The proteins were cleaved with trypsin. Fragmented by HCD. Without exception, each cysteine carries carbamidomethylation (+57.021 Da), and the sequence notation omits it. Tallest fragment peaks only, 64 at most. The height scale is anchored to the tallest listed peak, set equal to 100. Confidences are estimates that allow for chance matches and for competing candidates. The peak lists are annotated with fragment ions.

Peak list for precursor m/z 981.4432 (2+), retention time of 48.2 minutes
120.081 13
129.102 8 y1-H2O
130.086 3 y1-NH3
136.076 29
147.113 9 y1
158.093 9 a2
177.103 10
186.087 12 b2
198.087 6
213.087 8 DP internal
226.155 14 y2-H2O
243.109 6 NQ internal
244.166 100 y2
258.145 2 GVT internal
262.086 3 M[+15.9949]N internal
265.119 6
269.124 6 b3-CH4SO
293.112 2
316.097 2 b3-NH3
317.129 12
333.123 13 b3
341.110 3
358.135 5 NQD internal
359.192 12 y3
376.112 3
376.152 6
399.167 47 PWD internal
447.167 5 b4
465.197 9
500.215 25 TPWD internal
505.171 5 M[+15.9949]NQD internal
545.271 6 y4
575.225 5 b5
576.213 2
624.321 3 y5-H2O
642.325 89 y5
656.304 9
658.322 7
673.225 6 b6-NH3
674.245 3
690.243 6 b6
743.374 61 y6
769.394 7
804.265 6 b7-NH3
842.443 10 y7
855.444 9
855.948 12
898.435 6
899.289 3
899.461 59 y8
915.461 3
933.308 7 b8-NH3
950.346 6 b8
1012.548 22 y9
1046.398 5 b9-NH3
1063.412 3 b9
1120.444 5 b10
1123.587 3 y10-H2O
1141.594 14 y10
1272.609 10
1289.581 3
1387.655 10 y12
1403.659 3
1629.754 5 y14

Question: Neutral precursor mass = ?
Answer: Evaluating 2 × (m/z − 1.00728) gives 1960.872 Da.

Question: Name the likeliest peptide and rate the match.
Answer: NAM[+15.9949]NQDMEIGVTPWDPK (99%)